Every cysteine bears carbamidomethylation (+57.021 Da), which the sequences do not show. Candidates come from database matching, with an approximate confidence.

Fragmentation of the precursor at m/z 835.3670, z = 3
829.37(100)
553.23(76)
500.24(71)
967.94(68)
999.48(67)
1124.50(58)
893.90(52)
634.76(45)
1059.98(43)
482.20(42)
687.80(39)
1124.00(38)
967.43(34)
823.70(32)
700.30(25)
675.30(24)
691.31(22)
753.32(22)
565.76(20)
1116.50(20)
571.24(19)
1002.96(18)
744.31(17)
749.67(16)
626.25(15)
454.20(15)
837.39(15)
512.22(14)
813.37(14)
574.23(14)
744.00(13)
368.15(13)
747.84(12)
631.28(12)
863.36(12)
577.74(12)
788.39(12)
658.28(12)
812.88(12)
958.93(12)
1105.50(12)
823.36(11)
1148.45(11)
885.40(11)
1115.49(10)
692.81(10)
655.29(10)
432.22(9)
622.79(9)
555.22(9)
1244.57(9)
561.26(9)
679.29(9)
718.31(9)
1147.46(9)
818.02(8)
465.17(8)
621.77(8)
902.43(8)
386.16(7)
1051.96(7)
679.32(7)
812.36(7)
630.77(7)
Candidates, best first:
* EQQNAFYEILNMPNLNEEQR + an aluminium ion in place of three protons (+23.958 Da) (site open) 0.90
Protein match: Immunoglobulin G-binding protein A (spa, P38507) | Location: 161-180 | Observed mass: 2503.079 Da
Ion assignments: b3-H2O at 368.15; b3 at 386.16; y3 at 432.22; b4-H2O at 482.20; y8²⁺ at 500.24; b5-H2O at 553.23; y4 at 561.26; y9²⁺ at 565.76; b5 at 571.24; y10²⁺ at 622.79; y5-NH3 at 658.28; y5 at 675.30; y11²⁺ at 679.32; b6-H2O at 700.30; b6 at 718.31; y18³⁺ at 749.67; y6 at 788.39; y13²⁺ at 812.36; precursor-H2O³⁺ at 829.37; b7-H2O at 863.36; y7-NH3 at 885.40; y14²⁺ at 893.90; y7 at 902.43; y15-NH3²⁺ at 958.93; y15²⁺ at 967.43; y15²⁺ 13C at 967.94; y8 at 999.48; y16²⁺ at 1002.96; y17²⁺ at 1059.98; y18-NH3²⁺ at 1115.49; y18²⁺ at 1124.00; y18²⁺ 13C at 1124.50; b9 at 1147.46; y10 at 1244.57

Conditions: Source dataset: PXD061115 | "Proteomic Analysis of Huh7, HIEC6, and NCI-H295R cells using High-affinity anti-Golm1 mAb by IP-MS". The specimen is from Homo sapiens. The digest was prepared with trypsin. MS used: Bruker Daltonics timsTOF series.